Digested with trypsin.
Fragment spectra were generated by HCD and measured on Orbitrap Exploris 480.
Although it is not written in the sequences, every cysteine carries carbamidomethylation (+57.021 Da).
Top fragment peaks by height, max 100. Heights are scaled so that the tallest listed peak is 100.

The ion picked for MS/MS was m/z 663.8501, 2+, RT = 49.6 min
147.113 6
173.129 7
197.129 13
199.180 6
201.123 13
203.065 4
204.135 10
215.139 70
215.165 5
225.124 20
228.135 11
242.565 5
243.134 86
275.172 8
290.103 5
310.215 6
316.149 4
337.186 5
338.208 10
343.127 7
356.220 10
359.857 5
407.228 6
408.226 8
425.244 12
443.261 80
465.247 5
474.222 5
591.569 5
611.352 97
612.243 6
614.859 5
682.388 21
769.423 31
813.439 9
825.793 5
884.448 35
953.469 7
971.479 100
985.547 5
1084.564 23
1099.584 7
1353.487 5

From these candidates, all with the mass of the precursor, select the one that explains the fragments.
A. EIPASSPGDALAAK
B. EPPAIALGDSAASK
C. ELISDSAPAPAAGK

(C)
Matches (b and y ions) = 3 for A, 1 for B and 12 for C.

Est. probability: 0.99
Ions assigned: 147.113 y1; 204.135 y2; 275.172 y3; 443.261 y5; 611.352 y7; 682.388 y8; 769.423 y9; 971.479 y11; 1084.564 y12; 243.134 b2; 356.220 b3; 884.448 b9; 953.469 y11-18; 225.124 b2-18; 338.208 b3-18; 425.244 b4-18; 215.139 a2; 173.129 internal IS-28; 201.123 internal IS; 203.065 internal SD; 316.149 internal ISD; 337.186 internal APAP; 408.226 internal PAPAA; 465.247 internal PAPAAG